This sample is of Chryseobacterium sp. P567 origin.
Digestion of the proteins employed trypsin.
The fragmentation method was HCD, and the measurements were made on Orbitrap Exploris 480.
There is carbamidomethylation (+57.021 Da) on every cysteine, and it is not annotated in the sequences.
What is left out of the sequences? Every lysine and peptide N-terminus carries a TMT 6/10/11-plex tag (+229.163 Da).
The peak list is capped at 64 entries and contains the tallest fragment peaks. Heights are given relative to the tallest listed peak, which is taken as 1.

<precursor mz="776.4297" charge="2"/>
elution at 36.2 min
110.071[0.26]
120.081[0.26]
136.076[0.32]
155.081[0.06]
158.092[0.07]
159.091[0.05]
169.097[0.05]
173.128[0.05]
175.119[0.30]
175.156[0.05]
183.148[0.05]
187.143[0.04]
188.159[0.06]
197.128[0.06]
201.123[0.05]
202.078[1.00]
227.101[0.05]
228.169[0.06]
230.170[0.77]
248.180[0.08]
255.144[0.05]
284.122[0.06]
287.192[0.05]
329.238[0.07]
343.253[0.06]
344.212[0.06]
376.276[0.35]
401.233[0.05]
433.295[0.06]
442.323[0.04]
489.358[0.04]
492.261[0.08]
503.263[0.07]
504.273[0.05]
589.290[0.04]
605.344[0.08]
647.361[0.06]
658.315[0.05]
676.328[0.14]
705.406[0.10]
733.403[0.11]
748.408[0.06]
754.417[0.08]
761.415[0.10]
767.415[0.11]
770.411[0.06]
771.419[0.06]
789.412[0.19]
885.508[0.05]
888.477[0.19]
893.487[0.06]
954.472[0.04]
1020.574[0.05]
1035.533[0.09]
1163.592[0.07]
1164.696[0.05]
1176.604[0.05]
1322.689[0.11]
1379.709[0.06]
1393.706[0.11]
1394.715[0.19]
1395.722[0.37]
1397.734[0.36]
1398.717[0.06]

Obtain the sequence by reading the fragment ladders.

The precursor is at m/z 776.4297, its charge is 2+, and its neutral mass is 1550.845 Da.

The b series is read from the N-terminus and starts from a proton (1.007):
b1 287.192: +286.185 = G with the terminal +229.16
b2 344.212: +57.020 = G
b3 401.233: +57.021 = G
b5 589.290: +188.057 = perhaps G + M (order unknown)
b6 676.328: +87.038 = S
b7 789.412: +113.084 = L/I
b8 888.477: +99.065 = V
b9 1035.533: +147.056 = F
b10 1163.592: +128.059 = Q
MH+ minus water minus the last b ion: 370.25 = a gap that this step does not resolve

Reading, N- to C-terminus: GGG[188.057 Da]SLVFQ[370.25 Da] (unresolved stretches are given as masses). Each L may be isoleucine.

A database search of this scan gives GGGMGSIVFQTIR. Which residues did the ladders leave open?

188.057 = MG (calculated 188.062)
370.25 = TIR (calculated 370.233)
Total: 1550.844 Da calculated, 1550.845 Da from the precursor.

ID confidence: confident
Peaks accounted for: 120.081 Imm-F, 158.092 y1-NH3, 175.119 y1, 230.170 whole tag, 287.192 b1, 344.212 b2, 401.233 b3, 589.290 b5, 647.361 y5-NH3, 658.315 b6-H2O, 676.328 b6, 761.415 a7, 767.415 prec-H2O 2+, 789.412 b7, 888.477 b8, 1020.574 y9, 1035.533 b9, 1163.592 b10